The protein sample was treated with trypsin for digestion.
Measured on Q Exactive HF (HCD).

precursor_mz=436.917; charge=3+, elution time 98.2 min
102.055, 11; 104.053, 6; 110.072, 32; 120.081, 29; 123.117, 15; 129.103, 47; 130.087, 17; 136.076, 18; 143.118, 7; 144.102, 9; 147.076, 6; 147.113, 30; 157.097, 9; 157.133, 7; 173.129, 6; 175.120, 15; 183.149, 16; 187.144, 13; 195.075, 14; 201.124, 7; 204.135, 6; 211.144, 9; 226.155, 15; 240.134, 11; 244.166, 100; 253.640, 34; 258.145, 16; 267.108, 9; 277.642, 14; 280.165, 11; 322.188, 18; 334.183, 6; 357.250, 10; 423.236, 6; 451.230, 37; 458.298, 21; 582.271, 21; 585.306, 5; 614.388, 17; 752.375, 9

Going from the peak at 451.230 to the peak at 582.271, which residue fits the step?
Taking the difference yields 131.041, in agreement with methionine (M), residue mass 131.040.

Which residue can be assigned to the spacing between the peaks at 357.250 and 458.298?
A difference of 101.048 is observed; it matches threonine (T), residue mass 101.048.

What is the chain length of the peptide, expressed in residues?
Residue count: 12.

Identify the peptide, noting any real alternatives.
ALHEMIGVTLPK
Confidence: confident

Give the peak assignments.
imm. E = 102.06, imm. M = 104.05, imm. H = 110.07, y1-18 = 129.10, y1-17 = 130.09, y1 = 147.11, internal GV = 157.10, a2 = 157.13, internal VT-28 = 173.13, internal LP-28 = 183.15, internal VT = 201.12, internal LP = 211.14, y2-18 = 226.16, internal GVT-18 = 240.13, y2 = 244.17, internal GVT = 258.15, internal HE = 267.11, b3 = 322.19, y3 = 357.25, a4 = 423.24, b4 = 451.23, y4 = 458.30, b5 = 582.27, y6 = 614.39, b7 = 752.38

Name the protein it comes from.
Sodium- and chloride-dependent betaine transporter (snf-3, G5EBN9, Caenorhabditis elegans), residues 480 to 491.

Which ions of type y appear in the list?
y1, y2, y3, y4 and y6.